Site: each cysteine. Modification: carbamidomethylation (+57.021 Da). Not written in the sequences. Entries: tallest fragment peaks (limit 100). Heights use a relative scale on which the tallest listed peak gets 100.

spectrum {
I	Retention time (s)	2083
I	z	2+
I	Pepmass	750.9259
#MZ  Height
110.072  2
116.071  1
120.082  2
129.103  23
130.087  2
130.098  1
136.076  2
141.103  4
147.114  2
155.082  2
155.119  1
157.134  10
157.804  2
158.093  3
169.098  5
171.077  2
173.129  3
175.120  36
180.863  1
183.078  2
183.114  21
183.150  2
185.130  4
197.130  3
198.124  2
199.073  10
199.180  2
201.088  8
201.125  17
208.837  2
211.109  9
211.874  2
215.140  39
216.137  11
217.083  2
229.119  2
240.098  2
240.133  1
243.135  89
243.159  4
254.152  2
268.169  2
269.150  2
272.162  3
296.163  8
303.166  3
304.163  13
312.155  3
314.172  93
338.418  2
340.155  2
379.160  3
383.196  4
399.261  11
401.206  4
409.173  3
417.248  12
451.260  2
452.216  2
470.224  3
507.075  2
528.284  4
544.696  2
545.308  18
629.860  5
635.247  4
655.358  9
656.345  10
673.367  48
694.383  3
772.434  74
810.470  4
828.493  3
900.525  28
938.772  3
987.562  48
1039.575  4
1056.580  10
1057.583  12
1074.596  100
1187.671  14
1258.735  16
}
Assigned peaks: 157.13: internal-AL-CO, 158.09: y1-NH3, 173.13: internal-LS-CO, 175.12: y1, 183.08: internal-EA-H2O, 183.11: internal-LS-H2O, 185.13: internal-AL, 198.12: internal-SK-H2O, 201.09: internal-EA, 201.13: internal-LS, 215.14: a2, 216.14: internal-SK, 243.14: b2, 254.15: internal-ALS-H2O, 272.16: internal-ALS, 296.16: b3-H2O, 303.17: internal-SSK, 304.16: y2, 314.17: b3, 401.21: internal-EALS, 417.25: y3, 528.28: y4-NH3, 545.31: y4, 629.86: y11(2+), 655.36: y5-H2O, 656.35: y5-NH3, 673.37: y5, 694.38: y12(2+), 772.43: y6, 810.47: b8-H2O, 828.49: b8, 900.53: y7, 987.56: y8, 1056.58: y9-H2O, 1057.58: y9-H2O 13C, 1074.60: y9, 1187.67: y10
Putative IDs: {"IEALSSKVQQLER": "99%"}
Elemental formula: C64H113N19O22
Matched intensity: 83%
Protein match: TNF receptor-associated factor 2 (TRAF2, Q12933)
Taxon: Homo sapiens
Precursor neutral mass: 1499.837 Da
Stretches of unproven order: none

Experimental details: The specimen is from Homo sapiens. Cleavage enzyme: trypsin. Spectra were acquired by HCD fragmentation.